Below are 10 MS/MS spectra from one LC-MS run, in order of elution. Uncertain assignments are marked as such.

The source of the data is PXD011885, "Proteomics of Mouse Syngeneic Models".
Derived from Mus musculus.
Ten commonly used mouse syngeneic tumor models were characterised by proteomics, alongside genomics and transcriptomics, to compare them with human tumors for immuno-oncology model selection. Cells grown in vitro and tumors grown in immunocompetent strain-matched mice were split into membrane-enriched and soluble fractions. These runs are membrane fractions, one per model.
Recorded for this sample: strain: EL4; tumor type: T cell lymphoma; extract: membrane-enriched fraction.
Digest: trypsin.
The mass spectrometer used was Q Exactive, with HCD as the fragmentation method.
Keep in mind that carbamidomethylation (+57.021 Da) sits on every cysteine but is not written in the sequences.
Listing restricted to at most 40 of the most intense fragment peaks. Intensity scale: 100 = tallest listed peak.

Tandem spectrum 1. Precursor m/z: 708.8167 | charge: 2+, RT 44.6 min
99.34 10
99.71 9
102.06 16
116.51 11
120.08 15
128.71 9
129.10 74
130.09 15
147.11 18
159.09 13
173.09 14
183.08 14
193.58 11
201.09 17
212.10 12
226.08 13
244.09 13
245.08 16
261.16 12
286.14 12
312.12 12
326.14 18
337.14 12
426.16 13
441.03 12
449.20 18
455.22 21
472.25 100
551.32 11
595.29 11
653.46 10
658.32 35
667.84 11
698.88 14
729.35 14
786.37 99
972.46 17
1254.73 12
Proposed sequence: EAENWGAGEPNNK selected as M+1 [0.99]
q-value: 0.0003 | Order not shown by the fragments: E1-A2, E3-N4, G8-E9, P10-N11
Ions assigned: y4 at 472.25, y8 at 786.37, y1-18 at 129.10, y6 at 658.32, y4-17 at 455.22, y1 at 147.11, b2 at 201.09, y9 at 972.46, a1 at 102.06, y1-17 at 130.09, y7 at 729.35, a2 at 173.09, b2-18 at 183.08, internal-EN at 244.09, b4-18 at 426.16, Imm-W at 159.09, internal-EN-18 at 226.08, b3-18 at 312.12, y2 at 261.16, internal-PN at 212.10

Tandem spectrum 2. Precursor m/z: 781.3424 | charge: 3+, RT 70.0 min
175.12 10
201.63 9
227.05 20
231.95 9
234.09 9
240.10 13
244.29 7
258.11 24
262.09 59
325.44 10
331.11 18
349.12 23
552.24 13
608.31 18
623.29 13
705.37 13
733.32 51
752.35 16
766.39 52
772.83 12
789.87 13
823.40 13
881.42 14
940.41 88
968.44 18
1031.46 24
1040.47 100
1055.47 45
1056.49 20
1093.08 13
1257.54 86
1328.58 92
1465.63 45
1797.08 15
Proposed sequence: TCSLGEDIHASDSSDSAFQSAR selected as M+1 [0.99]
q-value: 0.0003 | Order not shown by the fragments: T1-C2, G5-D7, S11-D12, S16-A17, F18-A21
Ions assigned: y20^2+ at 1040.47, y13 at 1328.58, y18^2+ at 940.41, y12 at 1257.54, b2 at 262.09, y7 at 766.39, y14^2+ at 733.32, y14 at 1465.63, y10 at 1055.47, y20-18^2+ at 1031.46, b3 at 349.12, y9 at 968.44, y5 at 608.31, b3-18 at 331.11, y8 at 881.42, y15^2+ at 789.87, y1 at 175.12, a2 at 234.09

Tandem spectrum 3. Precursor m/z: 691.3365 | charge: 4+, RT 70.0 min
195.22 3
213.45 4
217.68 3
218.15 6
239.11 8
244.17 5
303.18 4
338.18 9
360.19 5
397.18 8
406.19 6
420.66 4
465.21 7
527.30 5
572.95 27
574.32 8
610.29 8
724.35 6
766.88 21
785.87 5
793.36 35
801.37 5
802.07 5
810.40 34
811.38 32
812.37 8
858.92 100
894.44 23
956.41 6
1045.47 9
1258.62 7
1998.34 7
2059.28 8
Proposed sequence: THVAGGSNSYAPSGSTAELREDLDQAK selected as M+1 [0.90]
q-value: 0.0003 | Order not shown by the fragments: T1-H2, A4-S7, N8-S9, G14-D22, L23-Q25, A26-K27
Ions assigned: y16^2+ at 858.92, b9-18 at 793.36, y15^2+ at 810.40, y16^3+ at 572.95, y17^2+ at 894.44, y14^2+ at 766.88, b11 at 1045.47, b3 at 338.18, y5 at 574.32, b2 at 239.11, b9-18^2+ at 397.18, b7 at 610.29, b9^2+ at 406.19, y2 at 218.15

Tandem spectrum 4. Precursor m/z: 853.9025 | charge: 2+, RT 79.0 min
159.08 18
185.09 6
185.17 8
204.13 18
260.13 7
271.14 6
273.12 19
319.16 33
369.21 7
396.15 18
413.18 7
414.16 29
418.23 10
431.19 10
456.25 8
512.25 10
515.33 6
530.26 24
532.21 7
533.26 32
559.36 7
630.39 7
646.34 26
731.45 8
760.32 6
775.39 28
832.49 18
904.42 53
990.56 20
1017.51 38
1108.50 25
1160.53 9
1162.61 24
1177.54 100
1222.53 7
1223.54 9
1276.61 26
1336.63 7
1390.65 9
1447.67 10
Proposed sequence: SATGNVCIEEIDVDGK [0.99]
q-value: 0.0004 | Termini: one end was not made by the enzyme | Order not shown by the fragments: S1-A2, G15-K16
Ions assigned: y10 at 1177.54, y8 at 904.42, y9 at 1017.51, y3 at 319.16, y5 at 533.26, b5-17 at 414.16, y7 at 775.39, y6 at 646.34, y11 at 1276.61, b6 at 530.26, internal-TGN at 273.12, y2 at 204.13, b2 at 159.08, y13 at 1447.67, y4 at 418.23, b6-18 at 512.25, b5 at 431.19, y12 at 1390.65, y10-17 at 1160.53, internal-CIEE at 532.21, b3 at 260.13, b5-18 at 413.18, internal-GNV at 271.14

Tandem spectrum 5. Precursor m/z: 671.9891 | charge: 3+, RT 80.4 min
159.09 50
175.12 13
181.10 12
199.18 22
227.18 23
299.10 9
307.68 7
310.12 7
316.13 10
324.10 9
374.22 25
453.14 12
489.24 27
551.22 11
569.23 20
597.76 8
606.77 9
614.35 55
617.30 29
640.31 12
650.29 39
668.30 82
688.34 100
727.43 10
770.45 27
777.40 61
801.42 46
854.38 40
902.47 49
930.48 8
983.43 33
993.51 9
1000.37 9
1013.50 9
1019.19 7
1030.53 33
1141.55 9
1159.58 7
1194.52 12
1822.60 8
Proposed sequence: HGDTGTVWEQTLAQDAQR selected as M+1 [0.99]
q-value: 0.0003 | Order not shown by the fragments: H1-D3, T4-T6, A16-Q17
Ions assigned: y6 at 688.34, b7 at 668.30, Imm-W at 159.09, y8 at 902.47, y7 at 801.42, b8 at 854.38, b7-18 at 650.29, y9 at 1030.53, b9 at 983.43, y5 at 617.30, y4 at 489.24, y3 at 374.22, b6 at 569.23, y1 at 175.12, b11-18 at 1194.52, b6-18 at 551.22, internal-WE at 316.13, y9-17 at 1013.50, b11^2+ at 606.77, y10-18 at 1141.55, b11-18^2+ at 597.76, y10 at 1159.58, b3 at 310.12

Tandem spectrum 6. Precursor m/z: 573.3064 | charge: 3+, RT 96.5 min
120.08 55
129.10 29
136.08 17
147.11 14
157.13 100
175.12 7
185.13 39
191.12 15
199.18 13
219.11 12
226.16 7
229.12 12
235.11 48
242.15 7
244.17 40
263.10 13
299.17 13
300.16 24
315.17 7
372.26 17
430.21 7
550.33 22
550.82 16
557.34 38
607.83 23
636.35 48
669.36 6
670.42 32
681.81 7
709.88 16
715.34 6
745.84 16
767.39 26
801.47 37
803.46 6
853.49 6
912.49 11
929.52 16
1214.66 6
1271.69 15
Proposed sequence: ALDFGN(deam)GLQMLGQKPK [0.98]
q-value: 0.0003 | Order not shown by the fragments: A1-L2, N6-L8, G12-Q13
Ions assigned: a2 at 157.13, Imm-F at 120.08, internal-DF-28 at 235.11, y12^2+ at 636.35, y2 at 244.17, b2 at 185.13, y5 at 557.34, y7 at 801.47, y6 at 670.42, y1-18 at 129.10, y14^2+ at 767.39, b3 at 300.16, y11^2+ at 607.83, y3 at 372.26, y8 at 929.52, y13^2+ at 709.88, y12 at 1271.69, y1 at 147.11, internal-DF at 263.10, internal-GLQ at 299.17, internal-LD at 229.12, y8-17 at 912.49, internal-GLQM at 430.21, y4-17^2+ at 242.15, y2-18 at 226.16, y11 at 1214.66

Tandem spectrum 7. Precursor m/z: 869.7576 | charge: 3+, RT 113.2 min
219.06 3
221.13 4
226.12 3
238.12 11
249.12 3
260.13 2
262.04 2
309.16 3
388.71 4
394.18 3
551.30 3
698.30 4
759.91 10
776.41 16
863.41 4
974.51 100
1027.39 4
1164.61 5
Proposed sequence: FTYYTDDLSSPASALPTPQFTQR selected as M+1 [0.60]; or anything else [0.40]
Ions assigned: y8 at 974.51, y6 at 776.41, parent-18^3+ at 863.41, y6^2+ at 388.71, a2 at 221.13, internal-PQ at 226.12, y4 at 551.30, b2 at 249.12, b3-18 at 394.18

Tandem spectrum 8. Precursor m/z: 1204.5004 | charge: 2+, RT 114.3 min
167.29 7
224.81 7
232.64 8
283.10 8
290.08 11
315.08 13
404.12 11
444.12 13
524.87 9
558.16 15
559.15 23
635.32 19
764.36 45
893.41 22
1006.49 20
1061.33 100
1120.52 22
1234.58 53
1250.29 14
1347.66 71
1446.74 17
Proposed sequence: CGN(-nh3)EDCENVLNNLEECSQIK [0.70]; or anything else [0.30]
Ions assigned: b9 at 1061.33, y11 at 1347.66, y10 at 1234.58, y6 at 764.36, b5 at 559.15, y7 at 893.41, y9 at 1120.52, y8 at 1006.49, y5 at 635.32, y12 at 1446.74, b3 at 315.08, b4 at 444.12, internal-CEN at 404.12, internal-CE at 290.08

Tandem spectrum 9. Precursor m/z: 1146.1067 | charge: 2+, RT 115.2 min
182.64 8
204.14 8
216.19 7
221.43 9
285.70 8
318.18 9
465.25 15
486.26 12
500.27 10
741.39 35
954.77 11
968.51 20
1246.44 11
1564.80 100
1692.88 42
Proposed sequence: LTDVAVGAPLEEQGAVYIFNGK [0.90]
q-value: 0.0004 | Order not shown by the fragments: L1-A5, G7-A8, P9-Q13, G14-V16, Y17-I18, G21-K22
Ions assigned: y14 at 1564.80, y16 at 1692.88, y6 at 741.39, y9 at 968.51, y4 at 465.25, b5 at 500.27, y3 at 318.18, y2 at 204.14

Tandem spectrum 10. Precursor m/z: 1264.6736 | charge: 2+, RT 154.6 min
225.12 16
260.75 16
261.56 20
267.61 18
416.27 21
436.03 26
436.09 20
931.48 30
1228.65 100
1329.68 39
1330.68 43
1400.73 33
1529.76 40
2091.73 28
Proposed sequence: AGAAVTTETEVIWARALPAGTSAQR selected as M+1 [0.55]; or anything else [0.45]
Ions assigned: y24^2+ at 1228.65, b13 iso1 at 1330.68, b13 at 1329.68, b14 at 1400.73